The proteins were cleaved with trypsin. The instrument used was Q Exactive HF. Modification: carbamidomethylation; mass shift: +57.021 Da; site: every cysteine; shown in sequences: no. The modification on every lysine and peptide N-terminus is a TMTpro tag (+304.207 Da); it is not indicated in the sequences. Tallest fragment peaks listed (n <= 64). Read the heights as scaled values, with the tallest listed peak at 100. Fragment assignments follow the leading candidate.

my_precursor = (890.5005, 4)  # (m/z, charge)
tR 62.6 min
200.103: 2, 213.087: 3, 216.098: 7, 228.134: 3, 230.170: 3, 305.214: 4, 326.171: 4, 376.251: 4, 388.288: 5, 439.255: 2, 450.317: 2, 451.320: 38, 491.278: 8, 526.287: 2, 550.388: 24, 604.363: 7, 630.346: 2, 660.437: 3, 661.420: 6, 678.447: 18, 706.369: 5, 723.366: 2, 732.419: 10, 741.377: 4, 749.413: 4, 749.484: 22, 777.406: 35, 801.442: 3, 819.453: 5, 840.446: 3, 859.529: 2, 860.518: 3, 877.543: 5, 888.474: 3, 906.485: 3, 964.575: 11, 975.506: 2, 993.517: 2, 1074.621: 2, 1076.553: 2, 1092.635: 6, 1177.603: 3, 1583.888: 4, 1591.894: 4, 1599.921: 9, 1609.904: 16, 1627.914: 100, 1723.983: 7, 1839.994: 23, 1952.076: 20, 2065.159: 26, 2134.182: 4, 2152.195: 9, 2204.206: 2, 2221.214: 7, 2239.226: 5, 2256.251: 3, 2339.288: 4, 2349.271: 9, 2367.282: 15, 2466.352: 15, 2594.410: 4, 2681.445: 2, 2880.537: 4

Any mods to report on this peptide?
No modifications to list.

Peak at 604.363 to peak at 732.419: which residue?
Delta = 128.056; match: glutamine (Q) (residue mass 128.059).

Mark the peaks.
- y1, 451.320
- y2, 550.388
- y3, 678.447
- y4, 749.484
- y5, 877.543
- y6, 964.575
- y7, 1092.635
- b1, 376.251
- b2, 491.278
- b3, 604.363
- b4, 732.419
- b5, 819.453
- b6, 906.485
- b7, 993.517
- b10, 1627.914
- b12, 1839.994
- y3-18, 660.437
- y3-17, 661.420
- y5-17, 860.518
- y7-18, 1074.621
- b5-18, 801.442
- b6-18, 888.474
- b7-18, 975.506
- b8-18, 1076.553
- b9-18, 1177.603
- b10-18, 1609.904
- a10, 1599.921
- int(QA), 200.103
- int(PD), 213.087
- int(QS), 216.098
- int(QV), 228.134
- int(PDI), 326.171
- int(PDIL), 439.255
- int(PDILS), 526.287
- whole tag, 305.214

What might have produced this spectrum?
1. ADIQSSSTTKPDILSSQVQSQAQVK: 99%

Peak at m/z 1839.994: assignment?
mz=1839.994; ion=b12; description=the first 12 residues (ADIQSSSTTKPD), charge 1+

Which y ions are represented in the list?
y1, y2, y3, y4, y5, y6 and y7.